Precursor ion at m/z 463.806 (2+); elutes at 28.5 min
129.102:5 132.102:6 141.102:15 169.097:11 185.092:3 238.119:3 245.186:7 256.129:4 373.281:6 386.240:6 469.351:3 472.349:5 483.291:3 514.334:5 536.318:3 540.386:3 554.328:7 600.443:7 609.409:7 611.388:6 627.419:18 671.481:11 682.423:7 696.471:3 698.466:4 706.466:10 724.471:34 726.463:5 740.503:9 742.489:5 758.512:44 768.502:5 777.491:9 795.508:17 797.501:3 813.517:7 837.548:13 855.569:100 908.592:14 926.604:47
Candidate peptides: {"APSAKVKLL": "very strong"}
Chemical formula: C43H79N11O11; Theoretical neutral mass: 925.5961 Da; Intensity explained: 73%; Bonds covered: 8 of 8; Protein match: M-phase phosphoprotein 8 (MPHOSPH8, Q99549); Residues: 843-851; Protein's organism: Homo sapiens; Measured neutral mass: 925.597 Da; Order not shown by the fragments: none
What each peak is:
mz,ion
132.102,y(1)
141.102,a(2)
169.097,b(2)
185.092,int(PS)
238.119,b(3)-H2O
245.186,y(2)
256.129,b(3)
373.281,y(3)
386.240,int(SAKV)
469.351,int(KVKL)
472.349,y(4)
483.291,int(PSAKV)
536.318,b(6)-H2O
554.328,b(6)
600.443,y(5)
611.388,int(PSAKVK)
671.481,y(6)
682.423,b(7)
740.503,y(7)-H2O
758.512,y(7)
777.491,b(8)-H2O
795.508,b(8)
837.548,y(8)-H2O
855.569,y(8)
926.604,parent

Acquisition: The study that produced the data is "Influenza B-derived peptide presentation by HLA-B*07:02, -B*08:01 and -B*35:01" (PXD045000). The sample originates from Homo sapiens. Sample conditions: strain: C1R.B*07:02; material: B-lymphoblastoid cells; genotype: transfected with HLA-B*07:02; treatment: uninfected; extract: HLA class I peptides immunopurified with W6/32 antibody; fraction: pool 6. No protease was used to prepare these peptides. Spectra from Q Exactive.